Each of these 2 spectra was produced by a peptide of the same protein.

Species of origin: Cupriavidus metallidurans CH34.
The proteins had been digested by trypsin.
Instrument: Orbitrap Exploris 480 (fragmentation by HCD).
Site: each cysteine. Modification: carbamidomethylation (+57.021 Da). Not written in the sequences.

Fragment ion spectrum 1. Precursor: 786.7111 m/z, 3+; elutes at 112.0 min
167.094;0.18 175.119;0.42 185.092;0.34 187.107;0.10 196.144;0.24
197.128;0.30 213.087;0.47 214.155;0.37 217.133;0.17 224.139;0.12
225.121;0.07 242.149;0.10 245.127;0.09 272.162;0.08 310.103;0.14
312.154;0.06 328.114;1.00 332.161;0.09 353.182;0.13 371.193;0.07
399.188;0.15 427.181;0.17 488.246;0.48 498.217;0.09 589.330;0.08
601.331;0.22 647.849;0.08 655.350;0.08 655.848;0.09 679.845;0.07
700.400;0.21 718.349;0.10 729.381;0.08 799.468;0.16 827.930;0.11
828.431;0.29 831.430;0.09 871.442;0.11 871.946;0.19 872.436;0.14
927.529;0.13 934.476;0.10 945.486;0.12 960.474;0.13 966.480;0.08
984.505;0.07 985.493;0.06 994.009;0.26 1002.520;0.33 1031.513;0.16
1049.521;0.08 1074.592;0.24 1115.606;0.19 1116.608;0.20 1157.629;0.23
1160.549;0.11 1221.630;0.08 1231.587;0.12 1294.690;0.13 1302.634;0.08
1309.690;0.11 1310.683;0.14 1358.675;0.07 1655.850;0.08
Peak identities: 175.119 -> y(1) +R, 488.246 -> y(4) +PTD, 601.331 -> y(5) +L, 700.400 -> y(6) +V, 799.468 -> y(7) +V, 927.529 -> y(8) +Q, 1074.592 -> y(9) +F, 1221.630 -> y(10) +M(+15.99), 1358.675 -> y(11) +H, 679.845 -> y(11)++, 966.480 -> y(16)++, 213.087 -> b(2) +DP, 328.114 -> b(3) +D, 427.181 -> b(4) +V, 498.217 -> b(5) +A, 1157.629 -> y(10)-CH4SO, 1294.690 -> y(11)-CH4SO, 647.849 -> y(11)-CH4SO++, 934.476 -> y(16)-CH4SO++, 310.103 -> b(3)-H2O, 185.092 -> a(2), 399.188 -> a(4), 272.162 -> internal-VAT, 312.154 -> internal-PDV
Sequence: DPDVATTNWHM(+15.99)FQVVLPTDR, probability 0.99

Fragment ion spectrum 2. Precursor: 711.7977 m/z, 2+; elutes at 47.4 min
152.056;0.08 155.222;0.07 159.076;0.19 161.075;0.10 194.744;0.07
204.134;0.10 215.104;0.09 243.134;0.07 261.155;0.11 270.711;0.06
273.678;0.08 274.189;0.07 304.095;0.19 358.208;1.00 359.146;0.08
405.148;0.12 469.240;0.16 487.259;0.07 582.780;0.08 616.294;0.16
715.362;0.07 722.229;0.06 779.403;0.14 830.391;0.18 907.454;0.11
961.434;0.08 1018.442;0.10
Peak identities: 204.134 -> y(2) +GK, 261.155 -> y(3) +G, 358.208 -> y(4) +P, 487.259 -> y(5) +E, 616.294 -> y(6) +E, 715.362 -> y(7) +V, 830.391 -> y(8) +D, 961.434 -> y(9) +M, 1018.442 -> y(10) +G, 159.076 -> b(2) +TG, 405.148 -> b(4) +MD, 469.240 -> y(5)-H2O, 215.104 -> internal-DV, 304.095 -> internal-GMD
Sequence: TGMDGMDVEEPGGK, probability 0.99

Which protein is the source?
PLP-dependent aminotransferase, UDP-4-amino-4-deoxy-L-arabinose--oxoglutarate aminotransferase (arnB, Q1LEH5).

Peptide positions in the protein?
TGMDGMDVEEPGGK (220-233), DPDVATTNWHMFQVVLPTDR (286-305).

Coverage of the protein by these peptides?
Of 391 residues, they cover 34 (9%).